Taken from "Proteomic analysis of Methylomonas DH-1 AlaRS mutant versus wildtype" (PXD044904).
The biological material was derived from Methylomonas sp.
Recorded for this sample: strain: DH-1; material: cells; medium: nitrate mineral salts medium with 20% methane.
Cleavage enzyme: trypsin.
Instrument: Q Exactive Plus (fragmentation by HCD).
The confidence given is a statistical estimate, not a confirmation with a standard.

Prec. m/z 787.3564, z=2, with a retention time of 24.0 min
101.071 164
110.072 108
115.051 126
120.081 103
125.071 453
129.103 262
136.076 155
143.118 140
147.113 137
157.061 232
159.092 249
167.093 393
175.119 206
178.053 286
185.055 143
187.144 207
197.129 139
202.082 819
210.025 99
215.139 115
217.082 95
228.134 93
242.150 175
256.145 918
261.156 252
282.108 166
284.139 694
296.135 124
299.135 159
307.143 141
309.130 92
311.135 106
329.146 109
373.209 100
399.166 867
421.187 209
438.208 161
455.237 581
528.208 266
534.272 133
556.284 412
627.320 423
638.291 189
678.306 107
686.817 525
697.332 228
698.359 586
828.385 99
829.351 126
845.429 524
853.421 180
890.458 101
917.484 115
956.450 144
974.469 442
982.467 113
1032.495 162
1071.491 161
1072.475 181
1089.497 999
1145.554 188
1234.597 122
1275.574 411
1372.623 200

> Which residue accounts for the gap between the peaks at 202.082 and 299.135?
The separation is 97.053, consistent with proline (P) at residue mass 97.053.

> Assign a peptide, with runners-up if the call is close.
SNPWDEFAATH(cam)NK 0.90

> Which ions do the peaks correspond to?
1089.497  y9
256.145  int(PW-CO)
399.166  int(PWD)
202.082  b2
284.139  int(PW)
698.359  y6
455.237  y3
686.817  y11^2
845.429  y7
974.469  y8
627.320  y5
556.284  y4
1275.574  y10
528.208  int(PWDE)
129.103  y1-H2O
261.156  y2
159.092  immonium W
1372.623  y11
638.291  y10^2
1072.475  y9-NH3
282.108  b3-NH3
438.208  y3-NH3
1071.491  y9-H2O
299.135  b3
185.055  b2-NH3
147.113  y1
296.135  int(TH(cam))
110.072  immonium H
678.306  y11-NH3^2
120.081  immonium F
309.130  int(H(cam)N)

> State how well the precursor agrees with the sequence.
Theory gives m/z 787.3551; the error is then +1.6 ppm.

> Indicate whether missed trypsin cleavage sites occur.
No missed cleavages.

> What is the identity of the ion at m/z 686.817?
It is y11^2 at m/z 686.817: the last 11 residues (PWDEFAATHNK), charge 2+.